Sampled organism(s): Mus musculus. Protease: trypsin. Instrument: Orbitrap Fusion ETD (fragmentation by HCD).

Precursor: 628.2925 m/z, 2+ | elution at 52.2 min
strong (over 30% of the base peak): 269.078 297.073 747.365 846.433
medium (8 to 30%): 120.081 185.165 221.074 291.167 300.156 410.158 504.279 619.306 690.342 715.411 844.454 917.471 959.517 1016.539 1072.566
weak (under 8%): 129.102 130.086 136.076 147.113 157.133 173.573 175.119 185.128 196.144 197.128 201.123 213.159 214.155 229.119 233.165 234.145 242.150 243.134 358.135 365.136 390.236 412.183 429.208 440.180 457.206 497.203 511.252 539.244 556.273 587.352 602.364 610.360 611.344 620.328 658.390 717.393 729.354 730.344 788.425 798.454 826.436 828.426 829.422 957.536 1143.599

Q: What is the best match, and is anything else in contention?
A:
- C[+45.9877]FIVGADNVGSK (prob. 0.99)

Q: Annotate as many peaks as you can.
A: 120.08 [immonium F], 129.10 [y1-H2O], 130.09 [y1-NH3], 147.11 [y1], 185.17 [int IV-CO], 213.16 [int IV], 234.15 [y2], 269.08 [a2], 291.17 [y3], 297.07 [b2], 358.14 [int GADN], 390.24 [y4], 410.16 [b3], 504.28 [y5], 619.31 [y6], 690.34 [y7], 729.35 [y8-H2O], 730.34 [y8-NH3], 747.37 [y8], 828.43 [y9-H2O], 846.43 [y9], 959.52 [y10]

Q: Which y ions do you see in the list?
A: y1, y2, y3, y4, y5, y6, y7, y8, y9 and y10.

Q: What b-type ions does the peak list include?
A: b2 and b3.

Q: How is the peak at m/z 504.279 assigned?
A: Peak m/z 504.279 -> y5: the last 5 residues (NVGSK), charge 1+.